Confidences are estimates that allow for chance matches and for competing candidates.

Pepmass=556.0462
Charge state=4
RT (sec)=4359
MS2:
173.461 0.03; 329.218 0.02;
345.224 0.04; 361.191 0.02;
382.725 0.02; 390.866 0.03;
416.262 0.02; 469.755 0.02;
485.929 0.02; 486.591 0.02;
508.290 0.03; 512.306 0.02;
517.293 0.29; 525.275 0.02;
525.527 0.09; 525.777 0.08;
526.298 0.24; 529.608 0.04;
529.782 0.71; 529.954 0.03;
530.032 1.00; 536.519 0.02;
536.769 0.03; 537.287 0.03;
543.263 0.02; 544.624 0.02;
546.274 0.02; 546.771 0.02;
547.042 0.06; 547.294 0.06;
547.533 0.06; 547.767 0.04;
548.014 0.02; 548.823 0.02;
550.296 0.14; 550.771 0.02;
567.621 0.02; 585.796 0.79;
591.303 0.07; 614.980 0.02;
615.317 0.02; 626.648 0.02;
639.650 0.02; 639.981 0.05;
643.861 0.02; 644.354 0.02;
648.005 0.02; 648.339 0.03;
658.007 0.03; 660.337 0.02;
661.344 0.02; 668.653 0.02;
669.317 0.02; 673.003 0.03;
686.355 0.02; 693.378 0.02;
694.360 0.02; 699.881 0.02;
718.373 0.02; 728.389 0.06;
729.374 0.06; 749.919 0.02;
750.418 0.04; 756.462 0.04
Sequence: RAQTPPISSLPASPSDEVGRR
Chance of being right: 60%
Neutral mass: 2220.156 Da
Peak labels: 382.725 (b7 2+); 390.866 (y11 3+); 469.755 (b9 2+); 517.293 (b10-H2O 2+); 526.298 (b10 2+); 585.796 (y11 2+); 693.378 (b14-H2O 2+); 729.374 (y14 2+)

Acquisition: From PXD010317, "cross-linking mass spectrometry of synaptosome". Source organism: Mus musculus. Proteolysis was carried out with trypsin. Mass spectrometer: LTQ Orbitrap Elite. Fragmentation method: CID.